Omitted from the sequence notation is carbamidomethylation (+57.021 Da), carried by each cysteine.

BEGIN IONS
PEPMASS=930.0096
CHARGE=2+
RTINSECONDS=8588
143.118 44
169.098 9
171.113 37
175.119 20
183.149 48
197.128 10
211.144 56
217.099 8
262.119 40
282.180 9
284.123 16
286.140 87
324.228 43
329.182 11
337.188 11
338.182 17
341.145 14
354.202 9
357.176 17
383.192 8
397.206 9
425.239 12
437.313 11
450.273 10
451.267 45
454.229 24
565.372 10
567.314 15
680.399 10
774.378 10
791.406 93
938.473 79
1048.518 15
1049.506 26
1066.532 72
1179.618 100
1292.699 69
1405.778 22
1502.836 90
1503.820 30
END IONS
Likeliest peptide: GIDAPILLQFPQDIYR
Est. probability: 99%
Molecular formula: C87H135N21O24 | Monoisotopic mass: 1857.9989 Da | Error: +3.1 ppm | Share of listed intensity explained: 91% | Bonds covered: 12 of 15 | Protein: Intramembrane protease 2 (imp-2, P49049) | Measured neutral mass: 1858.005 Da | Order not shown by the fragments: G1-I2, P11-D13
Peak annotations: 143.118 (a2+) | 169.098 (int(AP)) | 171.113 (b2+) | 175.119 (y1+) | 183.149 (int(PI-CO)) | 211.144 (int(PI)) | 282.180 (int(API)) | 284.123 (int(DAP)) | 286.140 (b3+) | 324.228 (int(PIL)) | 329.182 (a4+) | 338.182 (y2+) | 341.145 (int(PQD)) | 357.176 (b4+) | 397.206 (int(IDAP)) | 437.313 (int(PILL)) | 451.267 (y3+) | 454.229 (b5+) | 565.372 (int(PILLQ)) | 567.314 (b6+) | 680.399 (b7+) | 774.378 (y6-NH3+) | 791.406 (y6+) | 938.473 (y7+) | 1048.518 (y8-H2O+) | 1049.506 (y8-NH3+) | 1066.532 (y8+) | 1179.618 (y9+) | 1292.699 (y10+) | 1405.778 (y11+) | 1502.836 (y12+) | 1503.820 (b14-H2O+)

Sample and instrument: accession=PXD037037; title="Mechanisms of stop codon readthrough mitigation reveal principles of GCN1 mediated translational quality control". Species listed for the study: Caenorhabditis elegans and Homo sapiens. Protein digestion was performed with trypsin. Which instrument and fragmentation? Q Exactive HF and HCD.